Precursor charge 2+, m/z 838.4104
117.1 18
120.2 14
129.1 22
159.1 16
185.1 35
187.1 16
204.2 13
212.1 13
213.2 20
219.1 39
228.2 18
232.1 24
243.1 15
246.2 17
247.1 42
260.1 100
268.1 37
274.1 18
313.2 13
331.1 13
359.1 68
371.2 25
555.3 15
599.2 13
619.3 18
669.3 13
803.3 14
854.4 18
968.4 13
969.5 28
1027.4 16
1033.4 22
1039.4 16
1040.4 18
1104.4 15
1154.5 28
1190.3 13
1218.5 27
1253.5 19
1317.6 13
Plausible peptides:
- VC[+57.0215]VVNADDALTM[+15.9949]PVR (confidence 99%)
Elemental formula: C69H118N20O24S2 | Monoisotopic mass: 1674.8069 Da | Intensity explained: 46% | Bond coverage: 9 of 14 | Order not fixed by the main ion series: V1-C2, A9-L10, T11-M12, V14-R15
Explained peaks: [(274.1, "y2"), (371.2, "y3"), (619.3, "y5"), (803.3, "y7"), (1033.4, "y9"), (1104.4, "y10"), (1218.5, "y11"), (1317.6, "y12"), (260.1, "b2"), (359.1, "b3"), (243.1, "b2-NH3"), (555.3, "b5-NH3"), (1039.4, "b10-H2O"), (1040.4, "b10-NH3"), (232.1, "a2"), (331.1, "a3")]

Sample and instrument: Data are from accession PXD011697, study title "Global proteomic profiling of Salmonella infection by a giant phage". The sample was obtained from Salmonella phage SPN3US. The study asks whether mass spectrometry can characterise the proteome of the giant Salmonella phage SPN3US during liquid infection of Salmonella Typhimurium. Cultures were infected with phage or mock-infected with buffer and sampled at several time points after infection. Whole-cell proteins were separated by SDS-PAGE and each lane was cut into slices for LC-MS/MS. Sample details: material: cells; medium: M9CA medium with glucose. Enzyme: trypsin. The mass spectrometer used for acquisition was Orbitrap Fusion Lumos. The fragment scans are low resolution (about ±0.5 m/z).